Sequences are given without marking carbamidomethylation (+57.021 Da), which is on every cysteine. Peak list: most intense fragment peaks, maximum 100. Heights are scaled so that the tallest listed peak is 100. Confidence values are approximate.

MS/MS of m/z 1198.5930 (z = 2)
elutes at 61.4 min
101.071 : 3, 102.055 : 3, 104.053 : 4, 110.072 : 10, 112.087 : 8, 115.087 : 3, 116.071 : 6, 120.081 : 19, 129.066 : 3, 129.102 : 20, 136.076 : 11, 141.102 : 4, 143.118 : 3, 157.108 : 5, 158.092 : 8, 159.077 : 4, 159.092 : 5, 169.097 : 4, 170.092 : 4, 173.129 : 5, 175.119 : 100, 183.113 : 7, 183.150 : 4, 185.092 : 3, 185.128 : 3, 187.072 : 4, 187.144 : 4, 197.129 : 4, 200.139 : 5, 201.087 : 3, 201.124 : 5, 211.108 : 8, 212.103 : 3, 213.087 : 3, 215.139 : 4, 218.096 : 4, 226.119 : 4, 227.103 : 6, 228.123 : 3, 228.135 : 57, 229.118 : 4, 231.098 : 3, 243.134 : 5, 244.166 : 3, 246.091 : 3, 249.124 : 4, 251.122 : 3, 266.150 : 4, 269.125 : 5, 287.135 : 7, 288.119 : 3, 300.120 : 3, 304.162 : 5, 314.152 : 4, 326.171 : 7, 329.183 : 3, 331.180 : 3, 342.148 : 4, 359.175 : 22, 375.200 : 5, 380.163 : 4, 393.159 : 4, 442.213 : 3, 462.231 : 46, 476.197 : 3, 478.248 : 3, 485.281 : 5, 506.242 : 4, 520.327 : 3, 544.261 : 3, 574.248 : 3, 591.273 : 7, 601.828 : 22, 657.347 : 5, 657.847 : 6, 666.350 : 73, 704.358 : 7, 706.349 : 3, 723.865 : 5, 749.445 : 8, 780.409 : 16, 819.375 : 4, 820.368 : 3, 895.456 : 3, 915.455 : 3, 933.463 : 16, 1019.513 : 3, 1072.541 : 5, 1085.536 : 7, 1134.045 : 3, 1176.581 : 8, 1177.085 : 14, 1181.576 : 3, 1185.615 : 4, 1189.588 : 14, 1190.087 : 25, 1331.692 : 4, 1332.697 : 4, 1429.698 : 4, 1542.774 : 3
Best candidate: LNMFTTELDELRTQLESAER [confident, 99%]
PTMs: none; Elemental formula: C101H166N28O37S; Mass error: +1.0 ppm; Matched intensity: 74%; Cleavages seen: 15 of 19; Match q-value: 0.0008; Precursor neutral mass: 2395.171 Da; Order not shown by the fragments: L1-N2, T6-E7, L11-R12, T13-Q14
Assigned peaks:
175.119 → y1
304.162 → y2
375.200 → y3
462.231 → y4
591.273 → y5
704.358 → y6
933.463 → y8
601.828 → y10^2
1331.692 → y11
666.350 → y11^2
723.865 → y12^2
780.409 → y13^2
895.456 → y15^2
1019.513 → y17^2
228.135 → b2
359.175 → b3
506.242 → b4
157.108 → y1-H2O
158.092 → y1-NH3
287.135 → y2-NH3
574.248 → y5-NH3
915.455 → y8-H2O
1072.541 → y9-NH3
1185.615 → y10-NH3
657.347 → y11-H2O^2
1429.698 → y12-NH3
1542.774 → y13-NH3
211.108 → b2-NH3
342.148 → b3-NH3
819.375 → b7-H2O
200.139 → a2
331.180 → a3
478.248 → a4
1189.588 → precursor-H2O^2
1190.087 → precursor-NH3^2
159.077 → int. SA
201.087 → int. AE
201.124 → int. LD-CO
213.087 → int. TE-H2O
215.139 → int. EL-CO
218.096 → int. NM-CO
229.118 → int. LD
231.098 → int. TE
243.134 → int. EL
246.091 → int. NM
249.124 → int. FT
288.119 → int. ESA
380.163 → int. MFT
393.159 → int. NMF
101.071 → imm. Q
102.055 → imm. E
104.053 → imm. M
112.087 → imm. R-NH3
120.081 → imm. F
657.847 → y11-H2O^2+i
1332.697 → y11+i

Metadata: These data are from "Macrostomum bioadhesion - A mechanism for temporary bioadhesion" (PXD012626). Sample source (organism): Macrostomum lignano. The sample: strain: DV1. Peptides were generated by digestion with trypsin. Setup: Q Exactive, HCD.